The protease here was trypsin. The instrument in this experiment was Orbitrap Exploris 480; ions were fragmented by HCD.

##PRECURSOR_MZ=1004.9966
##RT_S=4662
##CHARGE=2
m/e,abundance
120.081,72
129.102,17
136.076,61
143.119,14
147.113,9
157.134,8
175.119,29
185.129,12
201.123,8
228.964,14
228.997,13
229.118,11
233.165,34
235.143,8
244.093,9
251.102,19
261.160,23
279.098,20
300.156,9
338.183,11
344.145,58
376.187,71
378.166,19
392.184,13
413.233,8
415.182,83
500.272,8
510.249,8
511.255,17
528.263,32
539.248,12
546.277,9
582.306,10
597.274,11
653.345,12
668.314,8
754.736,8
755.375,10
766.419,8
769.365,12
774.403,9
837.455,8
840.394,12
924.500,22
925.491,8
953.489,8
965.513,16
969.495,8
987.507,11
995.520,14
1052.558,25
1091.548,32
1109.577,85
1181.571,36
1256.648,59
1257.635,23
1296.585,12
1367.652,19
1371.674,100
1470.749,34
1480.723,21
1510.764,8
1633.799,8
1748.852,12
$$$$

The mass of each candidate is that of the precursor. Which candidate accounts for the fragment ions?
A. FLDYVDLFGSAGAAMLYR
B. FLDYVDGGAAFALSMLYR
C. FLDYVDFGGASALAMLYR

Candidate C.

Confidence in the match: 99%
Fragment assignments: 120.081 = imm. F | 136.076 = imm. Y | 157.134 = int(AL-CO) | 175.119 = y1 | 185.129 = int(AL) | 201.123 = int(LD-CO) | 229.118 = int(LD) | 233.165 = a2 | 251.102 = int(DY-CO) | 261.160 = b2 | 279.098 = int(DY) | 338.183 = y2 | 376.187 = b3 | 378.166 = int(DYV) | 392.184 = int(LDY) | 511.255 = a4 | 539.248 = b4 | 582.306 = y4 | 653.345 = y5 | 766.419 = y6 | 837.455 = y7 | 924.500 = y8 | 1052.558 = y10 | 1109.577 = y11 | 1256.648 = y12 | 1371.674 = y13 | 1470.749 = y14 | 1633.799 = y15 | 1748.852 = y16